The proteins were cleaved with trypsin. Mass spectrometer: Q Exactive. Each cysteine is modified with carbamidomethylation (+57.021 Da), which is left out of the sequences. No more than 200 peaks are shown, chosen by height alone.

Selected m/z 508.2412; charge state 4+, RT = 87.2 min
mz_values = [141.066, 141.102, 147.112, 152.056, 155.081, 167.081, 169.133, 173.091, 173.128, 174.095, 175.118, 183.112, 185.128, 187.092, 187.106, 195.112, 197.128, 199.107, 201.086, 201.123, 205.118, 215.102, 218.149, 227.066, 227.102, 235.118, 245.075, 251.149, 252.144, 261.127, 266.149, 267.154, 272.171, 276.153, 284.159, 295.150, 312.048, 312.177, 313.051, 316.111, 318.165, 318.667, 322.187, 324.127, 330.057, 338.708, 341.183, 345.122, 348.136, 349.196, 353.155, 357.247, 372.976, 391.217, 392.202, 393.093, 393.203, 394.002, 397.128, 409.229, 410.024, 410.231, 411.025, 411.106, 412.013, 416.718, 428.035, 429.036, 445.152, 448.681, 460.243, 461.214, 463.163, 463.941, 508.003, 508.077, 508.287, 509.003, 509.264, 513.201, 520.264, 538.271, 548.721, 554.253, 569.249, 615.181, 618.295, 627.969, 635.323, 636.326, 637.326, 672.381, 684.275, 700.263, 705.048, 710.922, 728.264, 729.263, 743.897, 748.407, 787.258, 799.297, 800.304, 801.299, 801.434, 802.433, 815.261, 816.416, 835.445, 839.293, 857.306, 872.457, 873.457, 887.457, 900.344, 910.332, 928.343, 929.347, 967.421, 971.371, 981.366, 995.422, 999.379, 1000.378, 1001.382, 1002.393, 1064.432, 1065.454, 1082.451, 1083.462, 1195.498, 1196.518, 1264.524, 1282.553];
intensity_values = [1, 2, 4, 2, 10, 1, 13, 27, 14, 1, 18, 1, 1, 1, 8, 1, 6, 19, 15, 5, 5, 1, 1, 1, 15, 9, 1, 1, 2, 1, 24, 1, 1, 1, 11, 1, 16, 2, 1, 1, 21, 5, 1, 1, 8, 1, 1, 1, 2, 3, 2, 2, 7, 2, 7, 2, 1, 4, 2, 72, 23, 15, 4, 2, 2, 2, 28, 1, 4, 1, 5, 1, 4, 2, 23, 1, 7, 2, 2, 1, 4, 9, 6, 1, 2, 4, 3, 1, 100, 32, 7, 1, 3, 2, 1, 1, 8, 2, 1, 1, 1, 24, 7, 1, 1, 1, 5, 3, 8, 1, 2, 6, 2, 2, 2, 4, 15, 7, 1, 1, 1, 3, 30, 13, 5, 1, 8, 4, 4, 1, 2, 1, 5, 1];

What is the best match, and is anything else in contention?
AEDDSCHLAPVSIPEPHR (confidence 99%)

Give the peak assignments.
169.133 int(PV-CO), 173.091 a2, 173.128 int(SI-CO), 174.095 a2 M+1, 175.118 y1, 183.112 int(SI-H2O), 185.128 int(LA), 187.106 int(VS), 197.128 int(PV), 199.107 int(PE-CO), 201.086 b2, 201.123 int(SI), 205.118 y3++, 227.066 int(ED-H2O), 227.102 int(PE), 235.118 int(PH), 245.075 int(ED), 251.149 int(HL), 261.127 y4-NH3++, 266.149 int(PVS-H2O), 267.154 int(PVS-H2O) M+1, 284.159 int(PVS), 295.150 y2-NH3, 312.177 y2, 316.111 b3, 318.165 y5++, 318.667 y5++ M+1, 322.187 int(HLA), 391.217 y3-H2O, 392.202 y3-NH3, 393.203 y3-NH3 M+1, 409.229 y3, 410.231 y3 M+1, 461.214 int(PEPH), 520.264 y4-H2O, 538.271 y4, 548.721 b10++, 618.295 y5-NH3, 635.323 y5, 636.326 y5 M+1, 637.326 y5 M+2, 748.407 y6, 815.261 b7, 835.445 y7, 900.344 a8, 910.332 b8-H2O, 928.343 b8, 929.347 b8 M+1, 981.366 b9-H2O, 999.379 b9, 1000.378 b9 M+1, 1001.382 b9 M+2, 1002.393 b9 M+3, 1195.498 b11, 1264.524 b12-H2O